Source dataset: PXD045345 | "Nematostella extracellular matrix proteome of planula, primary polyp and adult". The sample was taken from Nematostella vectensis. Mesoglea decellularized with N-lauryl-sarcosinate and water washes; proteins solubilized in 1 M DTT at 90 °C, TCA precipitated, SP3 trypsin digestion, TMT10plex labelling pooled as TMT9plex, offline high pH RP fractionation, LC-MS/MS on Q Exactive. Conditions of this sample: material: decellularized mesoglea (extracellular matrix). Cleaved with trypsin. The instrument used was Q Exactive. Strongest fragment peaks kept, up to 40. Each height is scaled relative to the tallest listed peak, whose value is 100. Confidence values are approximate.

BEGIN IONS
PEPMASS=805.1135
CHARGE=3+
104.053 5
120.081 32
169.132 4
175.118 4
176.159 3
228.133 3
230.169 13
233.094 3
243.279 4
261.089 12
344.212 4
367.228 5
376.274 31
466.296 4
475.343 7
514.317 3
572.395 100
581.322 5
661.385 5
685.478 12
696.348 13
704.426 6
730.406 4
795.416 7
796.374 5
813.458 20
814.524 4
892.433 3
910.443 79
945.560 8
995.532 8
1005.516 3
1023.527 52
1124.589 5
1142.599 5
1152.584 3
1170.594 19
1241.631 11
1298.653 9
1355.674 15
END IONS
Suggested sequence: [TMT6plex]-HVDDVDLFAGGIMEIPVK[TMT6plex]
How sure: firm, 99%
Other possibilities: nothing close
Elemental formula: C104[13C]8H179N23[15N]2O31S | Calculated mass: 2412.3129 Da | Matched intensity: 87% | Cleavages seen: 17 of 17 | From protein: Uncharacterized protein (NEMVEDRAFT_v1g142064, A7T1P5) | Residues: 447-464 | Taxon: Nematostella vectensis | Neutral mass: 2412.319 Da | Stretches of unproven order: none
Fragment assignments: 104.053 [M immonium] | 120.081 [F immonium] | 228.133 [internal GGI] | 230.169 [tag ion] | 233.094 [internal ME-CO] | 261.089 [internal ME] | 367.228 [b1] | 376.274 [y1] | 466.296 [b2] | 475.343 [y2] | 572.395 [y3] | 581.322 [b3] | 685.478 [y4] | 696.348 [b4] | 795.416 [b5] | 814.524 [y5] | 892.433 [b6-H2O] | 910.443 [b6] | 945.560 [y6] | 995.532 [a7] | 1005.516 [b7-H2O] | 1023.527 [b7] | 1142.599 [a8] | 1152.584 [b8-H2O] | 1170.594 [b8] | 1241.631 [b9] | 1298.653 [b10] | 1355.674 [b11]